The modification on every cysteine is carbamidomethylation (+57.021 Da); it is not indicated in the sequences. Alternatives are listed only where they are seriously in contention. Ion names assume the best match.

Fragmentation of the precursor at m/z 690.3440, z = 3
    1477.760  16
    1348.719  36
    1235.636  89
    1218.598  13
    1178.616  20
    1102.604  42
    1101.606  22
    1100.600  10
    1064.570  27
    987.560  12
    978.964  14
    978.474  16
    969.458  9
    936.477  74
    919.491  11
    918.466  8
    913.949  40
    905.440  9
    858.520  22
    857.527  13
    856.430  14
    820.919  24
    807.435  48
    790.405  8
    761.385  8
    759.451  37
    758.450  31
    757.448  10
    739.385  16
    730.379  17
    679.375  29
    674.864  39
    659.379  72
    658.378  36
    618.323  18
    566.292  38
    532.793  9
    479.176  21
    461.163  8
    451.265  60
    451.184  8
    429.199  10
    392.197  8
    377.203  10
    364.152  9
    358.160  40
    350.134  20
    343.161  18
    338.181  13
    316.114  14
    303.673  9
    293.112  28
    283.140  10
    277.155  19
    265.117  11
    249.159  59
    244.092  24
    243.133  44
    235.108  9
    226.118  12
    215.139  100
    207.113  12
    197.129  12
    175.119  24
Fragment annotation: 175.119 -> y1; 338.181 -> y2; 451.265 -> y3; 566.292 -> y4; 679.375 -> y5; 807.435 -> y6; 936.477 -> y7; 1064.570 -> y8; 532.793 -> y8++; 1178.616 -> y9; 1235.636 -> y10; 618.323 -> y10++; 1348.719 -> y11; 674.864 -> y11++; 1477.760 -> y12; 739.385 -> y12++; 820.919 -> y13++; 856.430 -> y14++; 913.949 -> y15++; 978.474 -> y16++; 243.133 -> b2; 358.160 -> b3; 429.199 -> b4; 790.405 -> y6-NH3; 918.466 -> y7-H2O; 730.379 -> y12-H2O++; 905.440 -> y15-NH3++; 969.458 -> y16-H2O++; 215.139 -> a2; 207.113 -> internal AY-CO; 235.108 -> internal AY; 249.159 -> internal LY-CO; 265.117 -> internal YE-CO; 277.155 -> internal LY; 293.112 -> internal YE; 316.114 -> internal EDA; 350.134 -> internal DAY; 364.152 -> internal AYE; 479.176 -> internal EDAY
Leading candidate: LEDAYELGNKEQIDLYR - 0.99
Elemental formula: C91H141N23O32
Error: -0.5 ppm
Intensity explained: 70%
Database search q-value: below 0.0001
Protein: DNA recombination protein RmuC (rmuC, A0AAX1K0M4)
Position in protein: 245-261
Observed mass: 2068.010 Da
Order taken from the database: none

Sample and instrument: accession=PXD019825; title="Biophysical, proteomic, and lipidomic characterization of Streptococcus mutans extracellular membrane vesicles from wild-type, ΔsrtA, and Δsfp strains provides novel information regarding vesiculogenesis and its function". The analysed material came from Streptococcus mutans serotype C. Experimental condition: material: cytoplasmic membrane; medium: Terleckyj defined medium; genotype: wild type. Proteins were digested with trypsin. Instrument for these spectra: Q Exactive HF.